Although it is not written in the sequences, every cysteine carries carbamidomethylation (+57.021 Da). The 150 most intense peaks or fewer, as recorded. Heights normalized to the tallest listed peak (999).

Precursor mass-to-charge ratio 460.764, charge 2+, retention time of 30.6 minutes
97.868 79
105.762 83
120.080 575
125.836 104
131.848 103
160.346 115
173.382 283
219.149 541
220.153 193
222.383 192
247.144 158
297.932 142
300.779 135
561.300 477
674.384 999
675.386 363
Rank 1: FVLGTLDR
Confidence: 0.90
Elemental formula: C42H69N11O12; Calculated monoisotopic mass: 919.5127 Da; Explained intensity: 73%; Source protein: Valine--tRNA ligase (valS, A0A0D8FVX9); Protein positions: 637-644; Protein's organism: Ferrimicrobium acidiphilum; Observed mass: 919.513 Da; Order not fixed by the main ion series: F1-V2, G4-R8
Fragment ions: 120.080 is imm. F, 219.149 is a2, 220.153 is a2 isotope, 247.144 is b2, 561.300 is y5, 674.384 is y6, 675.386 is y6 isotope

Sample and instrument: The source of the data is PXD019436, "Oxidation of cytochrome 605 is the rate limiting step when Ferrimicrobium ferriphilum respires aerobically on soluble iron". The sample analysed here came from Ferrimicrobium acidiphilum DSM 19497. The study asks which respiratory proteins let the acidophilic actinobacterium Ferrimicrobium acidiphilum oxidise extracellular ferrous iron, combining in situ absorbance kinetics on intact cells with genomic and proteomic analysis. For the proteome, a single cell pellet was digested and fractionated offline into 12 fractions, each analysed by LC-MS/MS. Experimental condition: strain: DSM 19497; material: cells. Protein cleavage by trypsin. Fragmentation: HCD; instrument: Orbitrap Fusion.